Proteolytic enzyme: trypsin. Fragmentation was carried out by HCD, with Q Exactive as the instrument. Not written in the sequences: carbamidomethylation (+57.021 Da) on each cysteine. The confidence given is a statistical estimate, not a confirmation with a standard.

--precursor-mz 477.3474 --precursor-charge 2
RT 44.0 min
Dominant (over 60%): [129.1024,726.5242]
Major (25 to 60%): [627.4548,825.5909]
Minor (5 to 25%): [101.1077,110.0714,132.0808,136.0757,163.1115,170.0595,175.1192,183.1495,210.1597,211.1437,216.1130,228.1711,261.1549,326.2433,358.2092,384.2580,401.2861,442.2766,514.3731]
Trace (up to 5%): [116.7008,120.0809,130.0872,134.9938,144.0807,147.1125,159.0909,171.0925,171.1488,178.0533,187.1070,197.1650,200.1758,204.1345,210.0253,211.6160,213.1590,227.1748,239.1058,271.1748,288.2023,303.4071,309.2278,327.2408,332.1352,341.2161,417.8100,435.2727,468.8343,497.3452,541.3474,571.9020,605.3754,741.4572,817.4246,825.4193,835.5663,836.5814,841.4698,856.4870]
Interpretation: KVVILLLR (firm, 99%)
Modified residues: none
Precursor mass error: +0.5 ppm
Intensity explained: 49%
Bonds covered: 7 of 7
Neutral mass: 952.680 Da
Residues the ladder does not order: none
Interpreted peaks:
| m/z | ion |
|---|---|
| 175.1192 | y1 |
| 288.2023 | y2 |
| 401.2861 | y3 |
| 514.3731 | y4 |
| 627.4548 | y5 |
| 726.5242 | y6 |
| 825.5909 | y7 |
| 228.1711 | b2 |
| 327.2408 | b3 |
| 271.1748 | y2-NH3 |
| 384.2580 | y3-NH3 |
| 497.3452 | y4-NH3 |
| 210.1597 | b2-H2O |
| 211.1437 | b2-NH3 |
| 309.2278 | b3-H2O |
| 101.1077 | a1 |
| 200.1758 | a2 |
| 468.8343 | precursor-NH3^2 |
| 213.1590 | internal VI |
| 227.1748 | internal IL |
| 326.2433 | internal VIL |